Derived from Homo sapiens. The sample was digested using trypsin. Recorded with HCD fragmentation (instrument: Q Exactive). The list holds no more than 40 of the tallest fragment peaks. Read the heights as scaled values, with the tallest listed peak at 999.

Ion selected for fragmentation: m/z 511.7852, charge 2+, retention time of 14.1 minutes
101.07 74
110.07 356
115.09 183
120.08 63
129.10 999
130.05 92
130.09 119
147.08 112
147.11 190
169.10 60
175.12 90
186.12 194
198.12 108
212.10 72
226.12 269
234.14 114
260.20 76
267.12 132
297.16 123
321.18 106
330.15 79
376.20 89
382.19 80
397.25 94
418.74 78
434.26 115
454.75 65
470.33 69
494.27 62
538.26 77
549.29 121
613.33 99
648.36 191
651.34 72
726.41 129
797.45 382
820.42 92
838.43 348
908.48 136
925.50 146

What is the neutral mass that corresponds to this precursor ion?
1021.556 Da, i.e. (m/z − 1.00728) × 2.

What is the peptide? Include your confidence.
1. PQALSEHLK 0.99

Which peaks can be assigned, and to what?
147.11 [y1], 260.20 [y2], 397.25 [y3], 613.33 [y5], 726.41 [y6], 797.45 [y7], 925.50 [y8], 226.12 [b2], 297.16 [b3], 382.19 [b7++], 129.10 [y1-H2O], 130.09 [y1-NH3], 908.48 [y8-NH3], 454.75 [y8-NH3++], 198.12 [a2], 101.07 [imm. Q], 110.07 [imm. H]

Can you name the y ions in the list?
y1, y2, y3, y5, y6, y7 and y8.

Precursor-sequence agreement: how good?
The calculated m/z equals 511.7851; accordingly, the error equals +0.2 ppm.

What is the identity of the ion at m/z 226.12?
m/z 226.12 corresponds to b2, i.e. the first 2 residues (PQ), charge 1+.

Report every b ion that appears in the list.
b2, b3 and b7.